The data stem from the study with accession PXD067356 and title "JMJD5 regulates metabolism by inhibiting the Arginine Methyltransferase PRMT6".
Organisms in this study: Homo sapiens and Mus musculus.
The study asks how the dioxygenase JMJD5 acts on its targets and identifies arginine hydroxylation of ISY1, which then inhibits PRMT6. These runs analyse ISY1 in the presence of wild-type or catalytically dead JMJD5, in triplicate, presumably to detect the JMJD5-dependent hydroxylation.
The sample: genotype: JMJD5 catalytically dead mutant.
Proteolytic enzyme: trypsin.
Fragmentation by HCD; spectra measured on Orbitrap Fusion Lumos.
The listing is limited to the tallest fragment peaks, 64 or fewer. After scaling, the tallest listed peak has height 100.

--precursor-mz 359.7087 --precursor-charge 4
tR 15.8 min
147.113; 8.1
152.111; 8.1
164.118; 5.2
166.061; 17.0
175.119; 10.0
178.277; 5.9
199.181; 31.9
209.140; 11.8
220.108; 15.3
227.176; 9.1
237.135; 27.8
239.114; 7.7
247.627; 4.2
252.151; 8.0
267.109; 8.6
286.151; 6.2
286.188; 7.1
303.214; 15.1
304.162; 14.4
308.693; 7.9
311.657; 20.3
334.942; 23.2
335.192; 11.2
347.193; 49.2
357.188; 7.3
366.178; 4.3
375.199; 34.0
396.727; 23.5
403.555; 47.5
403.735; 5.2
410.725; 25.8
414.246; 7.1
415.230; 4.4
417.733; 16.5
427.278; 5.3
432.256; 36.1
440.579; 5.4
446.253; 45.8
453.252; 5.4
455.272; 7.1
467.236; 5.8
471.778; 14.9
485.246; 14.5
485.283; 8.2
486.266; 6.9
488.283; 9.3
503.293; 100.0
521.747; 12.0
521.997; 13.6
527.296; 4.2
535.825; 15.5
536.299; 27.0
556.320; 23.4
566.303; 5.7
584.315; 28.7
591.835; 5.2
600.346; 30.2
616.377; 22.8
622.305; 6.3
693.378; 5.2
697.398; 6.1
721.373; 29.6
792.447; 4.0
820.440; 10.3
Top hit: VHEARAGVLAERK
Estimated confidence: very strong
Elemental formula: C61H106N22O18
Intensity explained: 51%
Protein match: Small ribosomal subunit protein mS26 (MRPS26, Q9BYN8)
Location: 82-94
Residues the ladder does not order: A4-G7
Peak annotations:
* 147.113 = y1
* 303.214 = y2
* 152.111 = y2^2+
* 432.256 = y3
* 503.293 = y4
* 252.151 = y4^2+
* 616.377 = y5
* 308.693 = y5^2+
* 535.825 = y10^2+
* 600.346 = y11^2+
* 446.253 = y12^3+
* 334.942 = y12^4+
* 237.135 = b2
* 366.178 = b3
* 721.373 = b7
* 820.440 = b8
* 410.725 = b8^2+
* 286.188 = y2-17
* 414.246 = y3-18
* 415.230 = y3-17
* 485.283 = y4-18
* 486.266 = y4-17
* 591.835 = y11-17^2+
* 209.140 = a2
* 693.378 = a7
* 792.447 = a8
* 239.114 = int HE-28
* 267.109 = int HE
* 286.151 = int ER
* 357.188 = int EAR
* 335.192 = y12^4+ isotope